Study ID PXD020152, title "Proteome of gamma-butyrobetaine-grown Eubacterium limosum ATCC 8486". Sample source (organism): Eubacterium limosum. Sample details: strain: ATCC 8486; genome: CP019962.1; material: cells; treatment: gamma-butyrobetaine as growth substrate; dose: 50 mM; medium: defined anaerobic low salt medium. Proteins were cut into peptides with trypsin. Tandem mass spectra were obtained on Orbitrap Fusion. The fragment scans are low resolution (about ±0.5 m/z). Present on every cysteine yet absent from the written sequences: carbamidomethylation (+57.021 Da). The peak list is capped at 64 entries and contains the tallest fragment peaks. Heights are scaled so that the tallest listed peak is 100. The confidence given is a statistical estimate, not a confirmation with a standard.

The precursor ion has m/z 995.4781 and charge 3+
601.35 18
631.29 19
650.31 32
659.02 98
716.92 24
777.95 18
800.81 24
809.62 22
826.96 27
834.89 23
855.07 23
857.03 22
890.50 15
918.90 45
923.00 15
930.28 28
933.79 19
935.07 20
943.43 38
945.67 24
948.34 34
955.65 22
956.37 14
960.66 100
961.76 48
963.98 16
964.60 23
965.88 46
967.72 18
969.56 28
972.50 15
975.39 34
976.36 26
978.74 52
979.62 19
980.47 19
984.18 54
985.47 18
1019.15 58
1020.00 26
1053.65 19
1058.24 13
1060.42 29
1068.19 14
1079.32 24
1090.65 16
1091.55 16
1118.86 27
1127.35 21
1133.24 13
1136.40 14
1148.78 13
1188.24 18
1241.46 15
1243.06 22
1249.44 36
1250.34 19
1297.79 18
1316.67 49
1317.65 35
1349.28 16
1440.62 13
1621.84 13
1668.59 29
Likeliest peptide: MSATTTQQVSNKYNNPEFNDLINQAR
Chance of being right: 99%
Modified residues: none
Molecular formula: C125H198N38O45S
Monoisotopic mass: 2983.4094 Da
Precursor error: +1.0 ppm
Measured neutral mass: 2983.412 Da
Residues the ladder does not order: M1-S2, A3-T4, T5-V9, K12-Y13, P16-E17, N19-D20, N23-R26
What each peak is:
601.35 18 y5
631.29 19 unknown
650.31 32 unknown
659.02 98 y11²⁺
716.92 24 unknown
777.95 18 b14²⁺
800.81 24 unknown
809.62 22 unknown
826.96 27 unknown
834.89 23 b15²⁺
855.07 23 unknown
857.03 22 unknown
890.50 15 unknown
918.90 45 y15²⁺
923.00 15 y24³⁺
930.28 28 b9-H2O
933.79 19 unknown
935.07 20 unknown
943.43 38 y8
945.67 24 unknown
948.34 34 b9
955.65 22 unknown
956.37 14 unknown
960.66 100 unknown
961.76 48 unknown
963.98 16 unknown
964.60 23 unknown
965.88 46 unknown
967.72 18 unknown
969.56 28 unknown
972.50 15 unknown
975.39 34 y16²⁺
976.36 26 unknown
978.74 52 unknown
979.62 19 unknown
980.47 19 unknown
984.18 54 unknown
985.47 18 unknown
1019.15 58 y17²⁺
1020.00 26 unknown
1053.65 19 unknown
1058.24 13 unknown
1060.42 29 unknown
1068.19 14 unknown
1079.32 24 unknown
1090.65 16 y9
1091.55 16 unknown
1118.86 27 unknown
1127.35 21 unknown
1133.24 13 unknown
1136.40 14 b20²⁺
1148.78 13 unknown
1188.24 18 unknown
1241.46 15 unknown
1243.06 22 unknown
1249.44 36 b22²⁺
1250.34 19 unknown
1297.79 18 y22²⁺
1316.67 49 y11
1317.65 35 y11+i
1349.28 16 unknown
1440.62 13 b13
1621.84 13 unknown
1668.59 29 b15